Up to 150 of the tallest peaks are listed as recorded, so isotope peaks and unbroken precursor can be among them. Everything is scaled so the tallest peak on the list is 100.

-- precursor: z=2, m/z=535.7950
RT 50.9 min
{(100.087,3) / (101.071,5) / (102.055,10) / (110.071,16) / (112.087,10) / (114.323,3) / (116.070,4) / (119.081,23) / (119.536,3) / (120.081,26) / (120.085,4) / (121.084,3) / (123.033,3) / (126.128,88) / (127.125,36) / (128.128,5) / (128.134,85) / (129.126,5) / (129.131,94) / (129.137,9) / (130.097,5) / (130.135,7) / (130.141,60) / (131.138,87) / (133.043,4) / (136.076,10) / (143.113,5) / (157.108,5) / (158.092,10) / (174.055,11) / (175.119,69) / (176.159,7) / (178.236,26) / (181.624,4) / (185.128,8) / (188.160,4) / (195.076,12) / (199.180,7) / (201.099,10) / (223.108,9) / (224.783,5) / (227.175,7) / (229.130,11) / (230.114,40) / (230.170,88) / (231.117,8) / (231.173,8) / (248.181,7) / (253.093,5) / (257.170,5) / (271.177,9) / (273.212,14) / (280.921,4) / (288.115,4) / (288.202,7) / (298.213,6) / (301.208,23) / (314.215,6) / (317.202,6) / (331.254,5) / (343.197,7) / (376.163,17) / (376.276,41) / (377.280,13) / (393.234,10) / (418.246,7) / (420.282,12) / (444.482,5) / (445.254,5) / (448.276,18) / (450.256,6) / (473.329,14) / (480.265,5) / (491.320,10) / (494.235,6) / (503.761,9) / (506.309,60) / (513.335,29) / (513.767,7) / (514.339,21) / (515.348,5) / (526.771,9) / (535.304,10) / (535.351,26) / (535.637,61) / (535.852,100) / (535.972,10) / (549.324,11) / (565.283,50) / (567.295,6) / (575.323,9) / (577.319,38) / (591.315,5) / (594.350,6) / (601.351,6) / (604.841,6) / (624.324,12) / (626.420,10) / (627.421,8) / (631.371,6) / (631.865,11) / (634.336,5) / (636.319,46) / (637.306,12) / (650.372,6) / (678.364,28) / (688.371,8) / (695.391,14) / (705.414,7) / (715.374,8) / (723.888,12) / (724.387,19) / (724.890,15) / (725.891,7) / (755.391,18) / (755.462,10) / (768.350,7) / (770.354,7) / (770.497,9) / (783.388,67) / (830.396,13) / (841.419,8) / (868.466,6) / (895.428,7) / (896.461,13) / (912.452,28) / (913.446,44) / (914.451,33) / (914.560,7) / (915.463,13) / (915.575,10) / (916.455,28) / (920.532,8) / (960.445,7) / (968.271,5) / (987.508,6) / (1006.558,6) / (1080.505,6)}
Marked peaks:
  112.087 R-17 immonium
  120.081 F immonium
  121.084 F immonium isotope
  126.128 reporter
  127.125 reporter
  128.128 reporter
  128.134 reporter
  129.126 reporter
  129.131 reporter
  129.137 reporter
  130.135 reporter
  130.141 reporter
  131.138 reporter
  136.076 Y immonium
  157.108 y1-18
  158.092 y1-17
  175.119 y1
  230.170 cleaved tag
  231.173 cleaved tag isotope
  271.177 y2-17
  288.202 y2
  393.234 b1
  418.246 y3-17
  450.256 b2
  506.309 y4
  565.283 b3
  636.319 b4
  678.364 y6
  755.391 a5
  783.388 b5
Putative peptide: [TMT6plex]-YGDAFIR (secure, 98%)
Elemental formula: C47[13C]4H76N11[15N]O13; Mass error: -0.5 ppm; Intensity explained: 44%; Cleavages seen: 6 of 6; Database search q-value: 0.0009; Protein: Sm domain-containing protein (LSM6, A0ABI7YRH7); Protein positions: 60-66; Taxon: Felis catus; Observed mass: 1069.575 Da

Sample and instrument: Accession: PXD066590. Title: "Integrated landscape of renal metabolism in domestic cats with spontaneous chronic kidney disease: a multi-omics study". The specimen is from Felis catus. Experimental condition: material: kidney medulla. The proteins were cleaved with trypsin. The measurements were made on Orbitrap Fusion Lumos.